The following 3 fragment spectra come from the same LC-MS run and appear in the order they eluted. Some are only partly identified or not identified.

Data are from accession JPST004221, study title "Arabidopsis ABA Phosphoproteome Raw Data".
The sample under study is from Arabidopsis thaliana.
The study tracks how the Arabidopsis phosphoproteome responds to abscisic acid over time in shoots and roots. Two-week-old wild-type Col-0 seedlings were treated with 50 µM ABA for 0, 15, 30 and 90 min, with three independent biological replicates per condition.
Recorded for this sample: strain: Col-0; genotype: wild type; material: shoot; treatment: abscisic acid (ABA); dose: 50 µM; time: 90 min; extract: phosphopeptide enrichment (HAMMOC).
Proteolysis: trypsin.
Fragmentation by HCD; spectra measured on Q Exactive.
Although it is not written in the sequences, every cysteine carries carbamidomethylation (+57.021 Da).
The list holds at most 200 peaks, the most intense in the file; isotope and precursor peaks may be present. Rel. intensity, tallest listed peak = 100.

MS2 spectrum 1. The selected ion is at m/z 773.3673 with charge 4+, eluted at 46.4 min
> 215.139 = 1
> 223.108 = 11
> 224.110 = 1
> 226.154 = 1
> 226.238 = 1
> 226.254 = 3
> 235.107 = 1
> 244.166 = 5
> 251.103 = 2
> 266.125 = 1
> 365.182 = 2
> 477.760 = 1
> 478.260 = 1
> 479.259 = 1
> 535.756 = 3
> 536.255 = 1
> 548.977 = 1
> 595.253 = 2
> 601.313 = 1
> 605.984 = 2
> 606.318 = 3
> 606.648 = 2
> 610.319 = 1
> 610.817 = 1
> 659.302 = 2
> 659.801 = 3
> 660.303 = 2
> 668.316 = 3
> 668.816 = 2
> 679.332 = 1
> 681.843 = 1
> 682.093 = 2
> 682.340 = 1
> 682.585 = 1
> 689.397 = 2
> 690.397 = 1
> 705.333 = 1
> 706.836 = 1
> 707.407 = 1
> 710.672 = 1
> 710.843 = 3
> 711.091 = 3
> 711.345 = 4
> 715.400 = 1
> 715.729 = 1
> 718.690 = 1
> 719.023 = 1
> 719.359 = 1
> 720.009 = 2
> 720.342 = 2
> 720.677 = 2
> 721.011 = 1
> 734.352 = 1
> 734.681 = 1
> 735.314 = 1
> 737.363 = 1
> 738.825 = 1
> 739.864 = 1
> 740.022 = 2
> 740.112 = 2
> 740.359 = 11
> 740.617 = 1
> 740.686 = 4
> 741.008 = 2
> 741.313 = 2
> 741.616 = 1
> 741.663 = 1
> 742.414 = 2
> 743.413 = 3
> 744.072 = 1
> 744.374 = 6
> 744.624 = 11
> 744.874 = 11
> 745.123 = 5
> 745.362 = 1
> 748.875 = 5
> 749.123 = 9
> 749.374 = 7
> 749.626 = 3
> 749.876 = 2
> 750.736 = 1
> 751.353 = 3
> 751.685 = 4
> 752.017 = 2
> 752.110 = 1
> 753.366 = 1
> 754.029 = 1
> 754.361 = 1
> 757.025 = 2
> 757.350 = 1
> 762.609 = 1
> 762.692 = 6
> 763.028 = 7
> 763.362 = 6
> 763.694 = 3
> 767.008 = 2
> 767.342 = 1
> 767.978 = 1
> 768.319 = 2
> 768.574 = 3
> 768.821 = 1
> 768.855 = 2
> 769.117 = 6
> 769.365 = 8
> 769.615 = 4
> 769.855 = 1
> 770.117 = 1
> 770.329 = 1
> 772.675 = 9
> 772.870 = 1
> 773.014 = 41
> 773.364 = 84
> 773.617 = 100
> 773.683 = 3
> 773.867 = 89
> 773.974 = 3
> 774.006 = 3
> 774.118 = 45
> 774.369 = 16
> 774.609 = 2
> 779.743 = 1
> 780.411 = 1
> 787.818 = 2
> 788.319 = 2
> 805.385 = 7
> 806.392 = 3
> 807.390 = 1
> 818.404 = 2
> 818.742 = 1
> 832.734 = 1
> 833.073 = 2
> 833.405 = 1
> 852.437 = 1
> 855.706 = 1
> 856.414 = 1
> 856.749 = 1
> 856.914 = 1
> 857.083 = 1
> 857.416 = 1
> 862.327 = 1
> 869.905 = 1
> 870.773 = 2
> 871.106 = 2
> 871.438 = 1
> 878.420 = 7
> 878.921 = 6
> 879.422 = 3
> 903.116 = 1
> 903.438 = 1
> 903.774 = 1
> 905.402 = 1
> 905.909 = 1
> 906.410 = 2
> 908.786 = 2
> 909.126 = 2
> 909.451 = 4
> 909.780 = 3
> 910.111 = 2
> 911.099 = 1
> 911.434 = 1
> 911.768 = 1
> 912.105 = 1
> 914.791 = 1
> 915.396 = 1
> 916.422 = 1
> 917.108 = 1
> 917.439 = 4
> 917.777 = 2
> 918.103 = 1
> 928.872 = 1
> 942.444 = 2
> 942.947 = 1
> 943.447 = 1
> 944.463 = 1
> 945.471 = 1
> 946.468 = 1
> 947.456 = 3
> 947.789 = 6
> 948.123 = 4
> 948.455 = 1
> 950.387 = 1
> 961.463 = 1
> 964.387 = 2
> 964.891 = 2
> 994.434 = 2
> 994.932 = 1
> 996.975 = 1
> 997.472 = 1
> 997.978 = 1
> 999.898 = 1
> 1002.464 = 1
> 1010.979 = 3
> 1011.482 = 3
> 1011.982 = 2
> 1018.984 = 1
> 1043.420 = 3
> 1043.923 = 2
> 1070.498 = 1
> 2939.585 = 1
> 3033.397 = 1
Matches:
1. SYNGTDHSTPTRPIIDQHHQPLPSS[Phospho]PK - fair, 75%
2. SYNGTDHSTPTRPIIDQHHQPLPS[Phospho]SPK - speculative, 15%
Measured neutral mass: 3089.440 Da
Annotation for the leading candidate: 244.17 is y2; 595.25 is y5; 805.39 is y7; 1070.50 is y9; 535.76 is y9(2+); 668.32 is y11(2+); 818.40 is y21(3+); 947.46 is y25(3+); 710.84 is y25(4+); 251.10 is b2; 862.33 is b8; 659.30 is b12(2+); 878.42 is b16(2+); 942.44 is b17(2+); 1010.98 is b18(2+); 720.01 is b19(3+); 762.69 is b20(3+); 832.73 is b22(3+); 226.15 is y2-H2O; 707.41 is y7-H3PO4; 916.42 is y8-NH3; 659.80 is y11-NH3(2+); 1043.42 is b10-NH3; 869.91 is b16-NH3(2+); 1002.46 is b18-NH3(2+); 223.11 is a2; 748.88 is prec-H3PO4(4+); 769.12 is prec-NH3(4+); 773.36 is prec(4+); 224.11 is a2 M+1; 536.26 is y9(2+) M+1; 660.30 is y11-NH3(2+) M+1; 668.82 is y11(2+) M+1; 711.09 is y25(4+) M+1; 711.35 is y25(4+) M+2; 720.34 is b19(3+) M+1; 720.68 is b19(3+) M+2; 721.01 is b19(3+) M+3; 749.12 is prec-H3PO4(4+) M+1; 749.37 is prec-H3PO4(4+) M+2; 749.63 is prec-H3PO4(4+) M+3; 763.03 is b20(3+) M+1; 763.36 is b20(3+) M+2; 763.69 is b20(3+) M+3; 769.37 is prec-NH3(4+) M+1; 769.62 is prec-NH3(4+) M+2; 773.62 is prec(4+) M+1; 773.87 is prec(4+) M+2; 774.12 is prec(4+) M+3; 806.39 is y7 M+1; 807.39 is y7 M+2; 818.74 is y21(3+) M+1; 833.07 is b22(3+) M+1; 833.41 is b22(3+) M+2; 878.92 is b16(2+) M+1; 879.42 is b16(2+) M+2; 942.95 is b17(2+) M+1; 943.45 is b17(2+) M+2; 947.79 is y25(3+) M+1; 948.12 is y25(3+) M+2; 948.46 is y25(3+) M+3; 1011.48 is b18(2+) M+1; 1011.98 is b18(2+) M+2

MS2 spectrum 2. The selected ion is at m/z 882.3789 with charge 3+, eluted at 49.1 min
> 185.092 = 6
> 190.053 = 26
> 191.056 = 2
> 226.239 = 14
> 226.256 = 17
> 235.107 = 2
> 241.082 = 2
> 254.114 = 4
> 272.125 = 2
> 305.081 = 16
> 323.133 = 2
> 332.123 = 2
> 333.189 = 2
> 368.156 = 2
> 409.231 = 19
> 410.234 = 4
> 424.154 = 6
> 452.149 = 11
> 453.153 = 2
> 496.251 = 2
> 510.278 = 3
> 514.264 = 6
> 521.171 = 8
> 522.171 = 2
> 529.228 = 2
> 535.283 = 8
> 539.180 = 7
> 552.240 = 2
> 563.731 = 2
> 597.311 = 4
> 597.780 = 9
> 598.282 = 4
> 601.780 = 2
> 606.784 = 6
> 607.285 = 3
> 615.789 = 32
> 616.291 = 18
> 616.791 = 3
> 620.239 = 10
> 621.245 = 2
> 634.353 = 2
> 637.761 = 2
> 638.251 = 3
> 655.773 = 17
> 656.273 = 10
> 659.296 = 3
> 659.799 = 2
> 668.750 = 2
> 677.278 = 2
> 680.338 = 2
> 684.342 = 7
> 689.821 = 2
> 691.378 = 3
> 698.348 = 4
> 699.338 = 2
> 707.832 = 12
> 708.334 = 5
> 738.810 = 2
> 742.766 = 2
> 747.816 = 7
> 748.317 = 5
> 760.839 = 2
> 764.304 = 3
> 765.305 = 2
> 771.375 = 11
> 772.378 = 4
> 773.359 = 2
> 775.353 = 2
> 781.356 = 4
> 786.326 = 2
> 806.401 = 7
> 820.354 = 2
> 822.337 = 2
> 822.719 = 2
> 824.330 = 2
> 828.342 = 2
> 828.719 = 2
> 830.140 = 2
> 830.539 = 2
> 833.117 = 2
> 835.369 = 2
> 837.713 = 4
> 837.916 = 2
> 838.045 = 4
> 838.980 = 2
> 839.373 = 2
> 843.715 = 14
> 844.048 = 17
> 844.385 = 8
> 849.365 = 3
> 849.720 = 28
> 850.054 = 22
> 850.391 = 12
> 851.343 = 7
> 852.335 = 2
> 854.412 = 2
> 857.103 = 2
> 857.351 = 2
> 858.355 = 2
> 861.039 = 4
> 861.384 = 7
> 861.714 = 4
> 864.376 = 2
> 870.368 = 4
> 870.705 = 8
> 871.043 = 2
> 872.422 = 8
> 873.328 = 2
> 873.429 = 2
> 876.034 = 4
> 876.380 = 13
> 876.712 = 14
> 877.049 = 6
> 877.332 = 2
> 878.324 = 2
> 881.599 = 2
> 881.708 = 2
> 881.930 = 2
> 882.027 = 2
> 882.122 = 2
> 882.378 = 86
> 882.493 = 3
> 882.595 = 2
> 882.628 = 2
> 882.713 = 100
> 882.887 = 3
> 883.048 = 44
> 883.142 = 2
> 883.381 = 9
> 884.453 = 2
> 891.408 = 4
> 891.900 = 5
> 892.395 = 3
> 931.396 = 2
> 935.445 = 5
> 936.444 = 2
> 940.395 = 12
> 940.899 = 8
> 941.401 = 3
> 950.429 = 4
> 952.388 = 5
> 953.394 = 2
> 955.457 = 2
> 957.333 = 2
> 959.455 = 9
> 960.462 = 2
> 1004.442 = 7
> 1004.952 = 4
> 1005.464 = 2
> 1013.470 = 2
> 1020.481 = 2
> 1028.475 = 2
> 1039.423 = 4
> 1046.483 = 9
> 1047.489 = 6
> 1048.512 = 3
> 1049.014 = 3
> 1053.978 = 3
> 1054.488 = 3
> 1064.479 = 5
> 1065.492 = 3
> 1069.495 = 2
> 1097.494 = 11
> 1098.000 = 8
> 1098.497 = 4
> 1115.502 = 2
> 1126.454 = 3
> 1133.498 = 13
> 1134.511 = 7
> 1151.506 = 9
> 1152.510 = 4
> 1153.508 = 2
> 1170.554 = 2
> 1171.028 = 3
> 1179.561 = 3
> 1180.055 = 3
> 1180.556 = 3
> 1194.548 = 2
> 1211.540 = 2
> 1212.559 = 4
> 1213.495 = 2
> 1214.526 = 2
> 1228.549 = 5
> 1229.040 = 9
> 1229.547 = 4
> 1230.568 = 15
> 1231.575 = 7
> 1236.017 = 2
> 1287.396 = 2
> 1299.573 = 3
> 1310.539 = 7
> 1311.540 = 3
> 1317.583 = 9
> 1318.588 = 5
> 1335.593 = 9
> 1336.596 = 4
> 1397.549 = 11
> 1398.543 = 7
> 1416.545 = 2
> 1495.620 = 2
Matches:
1. [Acetyl]-M[Oxidation]DFSVKPSGGSPS[Phospho]PSSSTSSSTPHR - tentative, 40%
2. [Acetyl]-M[Oxidation]DFSVKPSGGSPSPSS[Phospho]STSSSTPHR - speculative, 25%
3. [Acetyl]-M[Oxidation]DFSVKPSGGSPSPS[Phospho]SSTSSSTPHR - speculative, 20%
4. [Acetyl]-M[Oxidation]DFSVKPSGGSPSPSSS[Phospho]TSSSTPHR - speculative, 5%
Measured neutral mass: 2644.115 Da
Annotation for the leading candidate: 409.23 is y3; 510.28 is y4; 597.31 is y5; 684.34 is y6; 771.38 is y7; 872.42 is y8; 959.46 is y9; 1046.48 is y10; 1230.57 is y12; 615.79 is y12(2+); 747.82 is y14(2+); 940.40 is y19(2+); 1004.44 is y20(2+); 1053.98 is y21(2+); 1097.49 is y22(2+); 1171.03 is y23(2+); 1228.55 is y24(2+); 190.05 is b1; 305.08 is b2; 452.15 is b3; 539.18 is b4; 638.25 is b5; 950.43 is b8; 1064.48 is b10; 1151.51 is b11; 1236.02 is b24(2+); 854.41 is y8-H2O; 1028.48 is y10-H2O; 1115.50 is y11-H2O; 1212.56 is y12-H2O; 606.78 is y12-H2O(2+); 738.81 is y14-H2O(2+); 891.41 is y19-H3PO4(2+); 931.40 is y19-H2O(2+); 955.46 is y20-H3PO4(2+); 1048.51 is y22-H3PO4(2+); 1179.56 is y24-H3PO4(2+); 241.08 is b2-CH4SO; 521.17 is b4-H2O; 620.24 is b5-H2O; 1317.58 is b13-H3PO4; 659.30 is b13-H3PO4(2+); 424.15 is a3; 849.72 is prec-H3PO4(3+); 876.38 is prec-H2O(3+); 882.38 is prec(3+); 185.09 is int(PS); 235.11 is int(FS); 254.11 is int(PSS-H2O); 272.13 is int(PSS); 191.06 is b1 M+1; 410.23 is y3 M+1; 453.15 is b3 M+1; 522.17 is b4-H2O M+1; 607.29 is y12-H2O(2+) M+1; 616.29 is y12(2+) M+1; 616.79 is y12(2+) M+2; 621.25 is b5-H2O M+1; 659.80 is b13-H3PO4(2+) M+1; 748.32 is y14(2+) M+1; 772.38 is y7 M+1; 850.05 is prec-H3PO4(3+) M+1; 850.39 is prec-H3PO4(3+) M+2; 873.43 is y8 M+1; 876.71 is prec-H2O(3+) M+1; 877.05 is prec-H2O(3+) M+2; 940.90 is y19(2+) M+1; 941.40 is y19(2+) M+2; 960.46 is y9 M+1; 1004.95 is y20(2+) M+1; 1047.49 is y10 M+1; 1049.01 is y22-H3PO4(2+) M+1; 1054.49 is y21(2+) M+1; 1098.00 is y22(2+) M+1; 1098.50 is y22(2+) M+2; 1152.51 is b11 M+1; 1153.51 is b11 M+2; 1180.06 is y24-H3PO4(2+) M+1; 1180.56 is y24-H3PO4(2+) M+2; 1231.58 is y12 M+1; 1318.59 is b13-H3PO4 M+1

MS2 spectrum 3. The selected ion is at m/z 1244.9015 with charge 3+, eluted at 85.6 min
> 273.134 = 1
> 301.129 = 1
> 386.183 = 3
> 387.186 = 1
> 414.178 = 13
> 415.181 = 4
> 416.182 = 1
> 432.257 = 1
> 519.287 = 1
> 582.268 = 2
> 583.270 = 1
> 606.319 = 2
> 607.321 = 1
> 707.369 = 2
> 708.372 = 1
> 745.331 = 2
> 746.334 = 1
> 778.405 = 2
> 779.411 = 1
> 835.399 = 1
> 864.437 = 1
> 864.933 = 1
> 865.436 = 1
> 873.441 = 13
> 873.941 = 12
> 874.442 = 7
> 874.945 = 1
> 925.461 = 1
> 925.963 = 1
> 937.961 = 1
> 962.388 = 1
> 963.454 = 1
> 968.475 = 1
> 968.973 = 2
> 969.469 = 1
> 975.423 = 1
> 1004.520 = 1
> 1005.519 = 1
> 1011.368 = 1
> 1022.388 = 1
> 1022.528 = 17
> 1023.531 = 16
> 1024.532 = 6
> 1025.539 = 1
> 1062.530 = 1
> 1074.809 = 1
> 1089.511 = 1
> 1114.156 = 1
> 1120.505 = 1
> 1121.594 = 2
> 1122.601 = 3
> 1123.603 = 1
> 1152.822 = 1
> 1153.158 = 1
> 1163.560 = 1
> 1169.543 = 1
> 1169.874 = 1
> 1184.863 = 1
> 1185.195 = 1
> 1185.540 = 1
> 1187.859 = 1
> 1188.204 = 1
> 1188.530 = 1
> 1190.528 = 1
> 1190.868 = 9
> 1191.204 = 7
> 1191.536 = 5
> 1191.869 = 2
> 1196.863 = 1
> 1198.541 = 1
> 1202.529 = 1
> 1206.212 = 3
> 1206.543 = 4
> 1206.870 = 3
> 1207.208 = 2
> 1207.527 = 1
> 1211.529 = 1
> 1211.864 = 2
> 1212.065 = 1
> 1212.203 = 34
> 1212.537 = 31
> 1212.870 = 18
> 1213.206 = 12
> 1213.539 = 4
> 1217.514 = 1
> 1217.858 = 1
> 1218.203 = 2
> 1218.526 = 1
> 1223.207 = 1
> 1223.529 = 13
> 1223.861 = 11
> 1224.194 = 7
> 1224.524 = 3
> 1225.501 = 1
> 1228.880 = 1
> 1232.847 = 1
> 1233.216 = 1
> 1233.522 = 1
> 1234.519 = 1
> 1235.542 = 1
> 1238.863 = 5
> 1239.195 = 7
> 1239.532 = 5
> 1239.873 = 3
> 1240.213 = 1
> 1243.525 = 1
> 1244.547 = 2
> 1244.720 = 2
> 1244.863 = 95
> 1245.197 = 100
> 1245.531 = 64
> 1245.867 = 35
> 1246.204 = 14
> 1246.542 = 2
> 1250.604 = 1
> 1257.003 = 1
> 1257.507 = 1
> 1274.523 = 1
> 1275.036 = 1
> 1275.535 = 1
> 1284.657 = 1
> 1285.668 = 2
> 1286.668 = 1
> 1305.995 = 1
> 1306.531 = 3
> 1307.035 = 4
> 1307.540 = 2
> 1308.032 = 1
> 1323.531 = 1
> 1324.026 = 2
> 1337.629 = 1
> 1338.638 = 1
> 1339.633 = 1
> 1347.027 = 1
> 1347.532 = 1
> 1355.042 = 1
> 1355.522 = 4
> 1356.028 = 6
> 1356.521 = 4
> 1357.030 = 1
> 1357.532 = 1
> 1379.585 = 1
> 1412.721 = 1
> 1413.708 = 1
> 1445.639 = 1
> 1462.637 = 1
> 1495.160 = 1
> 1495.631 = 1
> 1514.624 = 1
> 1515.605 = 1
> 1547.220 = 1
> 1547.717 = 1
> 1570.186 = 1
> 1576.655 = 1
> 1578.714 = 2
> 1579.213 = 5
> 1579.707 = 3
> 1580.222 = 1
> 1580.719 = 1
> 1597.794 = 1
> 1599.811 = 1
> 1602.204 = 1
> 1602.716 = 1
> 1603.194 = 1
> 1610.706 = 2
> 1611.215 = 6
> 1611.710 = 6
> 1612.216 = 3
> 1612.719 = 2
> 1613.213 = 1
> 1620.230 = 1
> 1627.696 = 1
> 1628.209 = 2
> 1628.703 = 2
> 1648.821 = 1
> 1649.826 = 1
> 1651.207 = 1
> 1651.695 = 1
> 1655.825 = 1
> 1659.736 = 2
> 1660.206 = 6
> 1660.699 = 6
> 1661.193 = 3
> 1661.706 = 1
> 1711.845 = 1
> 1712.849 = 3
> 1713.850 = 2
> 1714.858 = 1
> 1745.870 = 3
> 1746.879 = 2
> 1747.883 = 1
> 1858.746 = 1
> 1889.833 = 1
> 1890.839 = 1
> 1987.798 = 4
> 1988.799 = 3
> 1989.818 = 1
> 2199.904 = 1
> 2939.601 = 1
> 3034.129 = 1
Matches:
1. T[Phospho]AGETSEEDGLKTDASSVEPPTLSSTVQSEAYHTK - speculative, 20%
2. TAGETSEEDGLKTDAS[Phospho]SVEPPTLSSTVQSEAYHTK - speculative, 10%
3. TAGETS[Phospho]EEDGLKTDASSVEPPTLSSTVQSEAYHTK - speculative, 10%
4. TAGET[Phospho]SEEDGLKTDASSVEPPTLSSTVQSEAYHTK - speculative, 5%
Measured neutral mass: 3731.683 Da
Annotation for the leading candidate: 835.40 is y7; 963.45 is y8; 1062.53 is y9; 1163.56 is y10; 1250.60 is y11; 1337.63 is y12; 1648.82 is y15; 1745.87 is y16; 873.44 is y16(2+); 937.96 is y17(2+); 1858.75 is b18; 1987.80 is b19; 864.44 is y16-H2O(2+); 864.93 is y16-NH3(2+); 1889.83 is b19-H3PO4; 1233.52 is b24-NH3(2+); 865.44 is y16-NH3(2+) M+1; 873.94 is y16(2+) M+1; 874.44 is y16(2+) M+2; 874.95 is y16(2+) M+3; 1338.64 is y12 M+1; 1339.63 is y12 M+2; 1649.83 is y15 M+1; 1746.88 is y16 M+1; 1747.88 is y16 M+2; 1890.84 is b19-H3PO4 M+1; 1988.80 is b19 M+1; 1989.82 is b19 M+2